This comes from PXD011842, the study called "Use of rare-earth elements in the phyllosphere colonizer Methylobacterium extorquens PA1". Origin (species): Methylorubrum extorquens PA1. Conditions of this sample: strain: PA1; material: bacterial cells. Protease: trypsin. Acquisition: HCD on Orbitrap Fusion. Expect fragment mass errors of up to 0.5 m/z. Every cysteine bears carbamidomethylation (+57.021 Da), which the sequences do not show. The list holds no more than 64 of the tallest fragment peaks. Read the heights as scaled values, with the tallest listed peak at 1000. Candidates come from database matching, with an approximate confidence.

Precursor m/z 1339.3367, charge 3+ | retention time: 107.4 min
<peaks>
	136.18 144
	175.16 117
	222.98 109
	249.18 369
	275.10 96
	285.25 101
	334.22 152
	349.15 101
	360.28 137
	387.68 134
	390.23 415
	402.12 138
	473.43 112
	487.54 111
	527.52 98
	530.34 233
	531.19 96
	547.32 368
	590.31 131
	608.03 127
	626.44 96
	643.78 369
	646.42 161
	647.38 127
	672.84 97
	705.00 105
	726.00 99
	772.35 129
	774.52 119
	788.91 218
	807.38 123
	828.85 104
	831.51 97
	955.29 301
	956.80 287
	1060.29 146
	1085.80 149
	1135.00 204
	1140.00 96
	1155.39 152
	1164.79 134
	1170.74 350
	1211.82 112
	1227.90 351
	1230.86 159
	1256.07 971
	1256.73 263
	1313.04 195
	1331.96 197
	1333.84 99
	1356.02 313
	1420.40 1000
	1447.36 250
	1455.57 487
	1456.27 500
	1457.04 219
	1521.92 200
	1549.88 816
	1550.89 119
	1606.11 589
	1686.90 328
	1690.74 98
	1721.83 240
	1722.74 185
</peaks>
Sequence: YIGAGLACLGMAGASIGLGNLFGQFYAGALRNPSAADSQR
Certainty: 90%
Elemental formula: C176H275N51O53S2
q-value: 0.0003
Protein match: ATP synthase subunit c (atpE, A0A1S1P6E5)
Protein positions: 8-47
Measured neutral mass: 4014.988 Da
Identified fragments: 1256.07 (y24++) | 1606.11 (y32++) | 1455.57 (y29++) | 390.23 (y3) | 249.18 (a2) | 643.78 (y12++) | 547.32 (a6) | 1170.74 (y22++) | 1356.02 (y26++) | 955.29 (y18++) | 1721.83 (y34++) | 788.91 (y15++) | 646.42 (b7) | 334.22 (b3) | 136.18 (imm Y) | 608.03 (y11++) | 175.16 (y1) | 473.43 (y9++) | 1211.82 (b25-H2O++) | 285.25 (y2-H2O) | 831.51 (y8)